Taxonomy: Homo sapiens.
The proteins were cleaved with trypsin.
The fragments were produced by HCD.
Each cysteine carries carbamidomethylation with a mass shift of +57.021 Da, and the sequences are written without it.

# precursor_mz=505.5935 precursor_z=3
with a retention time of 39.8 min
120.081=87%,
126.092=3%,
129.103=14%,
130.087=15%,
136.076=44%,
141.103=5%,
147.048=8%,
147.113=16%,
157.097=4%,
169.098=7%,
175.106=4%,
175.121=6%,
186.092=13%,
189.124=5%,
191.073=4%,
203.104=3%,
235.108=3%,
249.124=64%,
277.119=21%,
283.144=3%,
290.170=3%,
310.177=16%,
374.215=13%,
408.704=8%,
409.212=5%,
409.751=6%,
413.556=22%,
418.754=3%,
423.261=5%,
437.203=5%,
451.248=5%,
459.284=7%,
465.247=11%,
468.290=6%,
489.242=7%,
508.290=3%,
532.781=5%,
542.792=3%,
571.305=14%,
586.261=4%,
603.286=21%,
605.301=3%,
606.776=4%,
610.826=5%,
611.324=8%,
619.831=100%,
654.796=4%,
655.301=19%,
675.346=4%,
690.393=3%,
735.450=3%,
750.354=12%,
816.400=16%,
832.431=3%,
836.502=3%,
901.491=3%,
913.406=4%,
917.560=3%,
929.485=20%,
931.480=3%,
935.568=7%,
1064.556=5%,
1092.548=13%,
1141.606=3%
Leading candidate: FEPGTQRFELYK
Confidence: confident
Modifications: none
Error: +1.4 ppm
Intensity explained: 62%
Organism: Homo sapiens
Precursor neutral mass: 1513.759 Da
Peak assignments:
m/z 147.113: y1 +K
m/z 310.177: y2 +Y
m/z 423.261: y3 +L
m/z 542.792: y8 2+
m/z 1141.606: y9 +G
m/z 571.305: y9 2+
m/z 619.831: y10 2+ +P
m/z 413.556: y10 3+
m/z 277.119: b2 +FE
m/z 816.400: b7
m/z 408.704: b7 2+
m/z 129.103: y1-H2O
m/z 130.087: y1-NH3
m/z 610.826: y10-H2O 2+
m/z 611.324: y10-NH3 2+
m/z 675.346: y11-H2O 2+
m/z 249.124: a2
m/z 120.081: immonium F
m/z 136.076: immonium Y